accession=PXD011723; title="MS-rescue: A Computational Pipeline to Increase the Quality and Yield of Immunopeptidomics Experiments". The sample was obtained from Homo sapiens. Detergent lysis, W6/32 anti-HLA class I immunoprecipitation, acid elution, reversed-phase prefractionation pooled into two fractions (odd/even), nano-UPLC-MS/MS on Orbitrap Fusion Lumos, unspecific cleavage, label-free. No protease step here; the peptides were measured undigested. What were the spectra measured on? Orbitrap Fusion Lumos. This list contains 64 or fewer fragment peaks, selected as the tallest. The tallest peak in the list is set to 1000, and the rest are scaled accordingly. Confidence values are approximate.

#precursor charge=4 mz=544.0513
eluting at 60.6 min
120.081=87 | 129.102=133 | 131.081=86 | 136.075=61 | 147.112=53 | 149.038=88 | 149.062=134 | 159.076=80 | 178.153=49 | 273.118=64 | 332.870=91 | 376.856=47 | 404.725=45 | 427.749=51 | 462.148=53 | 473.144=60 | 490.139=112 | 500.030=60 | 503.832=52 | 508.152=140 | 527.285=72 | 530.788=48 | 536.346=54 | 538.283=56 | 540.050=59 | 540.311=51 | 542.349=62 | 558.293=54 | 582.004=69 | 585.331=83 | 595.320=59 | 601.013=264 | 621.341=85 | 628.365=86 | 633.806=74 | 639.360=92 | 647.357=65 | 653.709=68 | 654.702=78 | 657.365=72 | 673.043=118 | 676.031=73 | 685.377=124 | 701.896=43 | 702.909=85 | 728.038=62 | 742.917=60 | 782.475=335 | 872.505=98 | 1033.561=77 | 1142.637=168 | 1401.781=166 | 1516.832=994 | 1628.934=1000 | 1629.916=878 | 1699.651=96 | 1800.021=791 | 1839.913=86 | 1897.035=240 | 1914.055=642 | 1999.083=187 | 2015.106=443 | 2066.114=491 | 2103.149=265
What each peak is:
  1142.64 y9
  628.37 y10++
  701.90 y11++
  1516.83 y12
  1629.92 y13
  1800.02 y15
  1914.06 y16
  2015.11 y17
  159.08 b2
  1897.04 y16-NH3
  131.08 a2
  273.12 internal-TNG
  120.08 imm. F
Candidate peptides: {"ASTNGLINFIKQQREARVQ": "fairly high"}
Modified residues: none
Molecular formula: C93H157N31O29
Precursor error: -0.1 ppm
Cleavages seen: 8 of 18
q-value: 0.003
Taxon: Homo sapiens